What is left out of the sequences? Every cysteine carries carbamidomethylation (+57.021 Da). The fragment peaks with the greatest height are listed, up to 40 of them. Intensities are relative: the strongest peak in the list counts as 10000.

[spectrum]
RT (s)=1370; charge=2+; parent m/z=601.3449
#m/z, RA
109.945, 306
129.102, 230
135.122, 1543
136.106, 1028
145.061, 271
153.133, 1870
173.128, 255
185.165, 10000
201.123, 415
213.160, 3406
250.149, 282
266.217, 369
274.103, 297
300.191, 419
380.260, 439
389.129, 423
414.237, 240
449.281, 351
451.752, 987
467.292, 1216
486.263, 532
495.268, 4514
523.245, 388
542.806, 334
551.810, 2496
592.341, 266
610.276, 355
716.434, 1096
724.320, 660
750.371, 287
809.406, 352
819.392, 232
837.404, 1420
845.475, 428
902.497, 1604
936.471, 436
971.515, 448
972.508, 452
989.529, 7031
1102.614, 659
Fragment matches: 153.133 (y1) | 266.217 (y2) | 380.260 (y3) | 467.292 (y4) | 716.434 (y6) | 845.475 (y7) | 902.497 (y8) | 451.752 (y8++) | 989.529 (y9) | 495.268 (y9++) | 1102.614 (y10) | 551.810 (y10++) | 213.160 (b2) | 300.191 (b3) | 936.471 (b9) | 135.122 (y1-H2O) | 136.106 (y1-NH3) | 449.281 (y4-H2O) | 414.237 (y7-H2O++) | 971.515 (y9-H2O) | 972.508 (y9-NH3) | 542.806 (y10-H2O++) | 185.165 (a2) | 592.341 (precursor-H2O++) | 145.061 (int. SG) | 173.128 (int. LS-CO) | 201.123 (int. LS) | 250.149 (int. DK(+6)) | 274.103 (int. SGE) | 389.129 (int. SGED)
Matches:
#1 VLSGEDK(+6)SNIK(+6) (99%)
Modified residues: a heavy SILAC label on K7 and a heavy SILAC label on K11 | Theoretical neutral mass: 1200.6753 Da | Intensity explained: 90% | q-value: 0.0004 | Measured neutral mass: 1200.675 Da | Order not fixed by the main ion series: D6-K7

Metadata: Sample species: Mus musculus. Sample conditions: treatment: pulsed SILAC heavy lysine diet. Protein digestion was performed with trypsin. Ions fragmented via HCD.